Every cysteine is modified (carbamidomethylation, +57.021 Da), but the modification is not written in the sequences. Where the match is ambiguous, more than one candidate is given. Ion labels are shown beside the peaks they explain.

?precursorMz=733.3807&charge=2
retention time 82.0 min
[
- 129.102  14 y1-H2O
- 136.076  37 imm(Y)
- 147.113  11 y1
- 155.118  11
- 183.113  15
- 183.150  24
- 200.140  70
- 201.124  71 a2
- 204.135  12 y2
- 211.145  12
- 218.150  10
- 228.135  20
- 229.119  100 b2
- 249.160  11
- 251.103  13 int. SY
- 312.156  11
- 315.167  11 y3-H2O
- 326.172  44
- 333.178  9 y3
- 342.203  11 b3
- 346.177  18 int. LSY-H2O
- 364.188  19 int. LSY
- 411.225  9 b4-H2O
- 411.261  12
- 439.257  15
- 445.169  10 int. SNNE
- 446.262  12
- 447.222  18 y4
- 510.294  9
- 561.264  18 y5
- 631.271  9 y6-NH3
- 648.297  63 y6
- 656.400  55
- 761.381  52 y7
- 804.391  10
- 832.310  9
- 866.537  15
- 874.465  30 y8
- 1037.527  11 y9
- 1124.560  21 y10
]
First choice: VELSYIISNNEGK, probability 0.99
Modifications: none
Elemental formula: C64H104N16O23
Mass error: +0.6 ppm
Cleavages seen: 11 of 12
From protein: POTRA domain protein, ShlB-type (tpsB2, D5RCX9)
Taxon: Fusobacterium nucleatum
Order taken from the database: V1-E2

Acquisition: The sample analysed here came from Fusobacterium nucleatum subsp. nucleatum ATCC 23726. The sample: strain: ATCC 23726; material: cells; genome: NZ_CP028109.1. The peptides result from digestion with trypsin. Spectra were recorded on Orbitrap Fusion using HCD fragmentation.